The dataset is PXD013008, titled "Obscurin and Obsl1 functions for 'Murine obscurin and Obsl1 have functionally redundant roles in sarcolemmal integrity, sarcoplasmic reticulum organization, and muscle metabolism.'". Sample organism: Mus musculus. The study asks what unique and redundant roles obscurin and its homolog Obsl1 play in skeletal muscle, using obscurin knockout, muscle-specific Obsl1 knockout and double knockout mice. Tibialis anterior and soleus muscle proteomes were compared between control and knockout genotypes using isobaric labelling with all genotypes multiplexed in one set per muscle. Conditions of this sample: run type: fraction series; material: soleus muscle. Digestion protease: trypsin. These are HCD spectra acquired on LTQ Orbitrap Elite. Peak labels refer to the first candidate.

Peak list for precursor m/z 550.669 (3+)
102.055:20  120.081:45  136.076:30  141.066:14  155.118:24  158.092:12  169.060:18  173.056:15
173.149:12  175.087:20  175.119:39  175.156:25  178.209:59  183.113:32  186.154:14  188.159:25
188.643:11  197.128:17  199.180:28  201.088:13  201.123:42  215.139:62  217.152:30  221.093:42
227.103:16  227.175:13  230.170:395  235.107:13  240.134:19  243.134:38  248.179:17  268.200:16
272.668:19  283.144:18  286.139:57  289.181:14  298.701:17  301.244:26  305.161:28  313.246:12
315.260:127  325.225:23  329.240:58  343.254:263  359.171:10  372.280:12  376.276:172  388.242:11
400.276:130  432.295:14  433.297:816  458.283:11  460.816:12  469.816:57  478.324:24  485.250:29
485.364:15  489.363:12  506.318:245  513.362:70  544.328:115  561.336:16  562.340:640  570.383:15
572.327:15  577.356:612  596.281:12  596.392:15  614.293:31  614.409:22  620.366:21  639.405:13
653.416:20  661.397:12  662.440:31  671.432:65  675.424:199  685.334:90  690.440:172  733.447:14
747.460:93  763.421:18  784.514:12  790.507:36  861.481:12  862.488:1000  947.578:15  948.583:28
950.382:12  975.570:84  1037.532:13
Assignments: immonium E = 102.055; immonium Y = 136.076; internal GD = 173.056; y1++ = 188.643; internal IL-CO = 199.180; internal LE-CO = 215.139; y2++ = 217.152; internal IL = 227.175; tag ion = 230.170; internal YA = 235.107; internal LE = 243.134; y3-H2O++ = 272.668; internal IGD = 286.139; a1+ = 315.260; b1+ = 343.254; y1+ = 376.276; y2+ = 433.297; a2+ = 478.324; b2+ = 506.318; y3-H2O+ = 544.328; y3+ = 562.340; b3+ = 577.356; a4+ = 662.440; y4+ = 675.424; b4+ = 690.440; b5+ = 747.460; b6+ = 862.488; a7+ = 947.578; b7+ = 975.570
Suggested sequence: (+229.16)-IYAIGDILEGK(+229.16), probability 99%
PTMs: a TMT 6/10/11-plex tag on the N-terminus and a TMT 6/10/11-plex tag on K11 | Formula: C71[13C]8H130N14[15N]2O21 | Calculated monoisotopic mass: 1648.9806 Da | Intensity explained: 77% | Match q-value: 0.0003 | Observed mass: 1648.985 Da | Cleavage: one end was not made by the enzyme | Residues the ladder does not order: none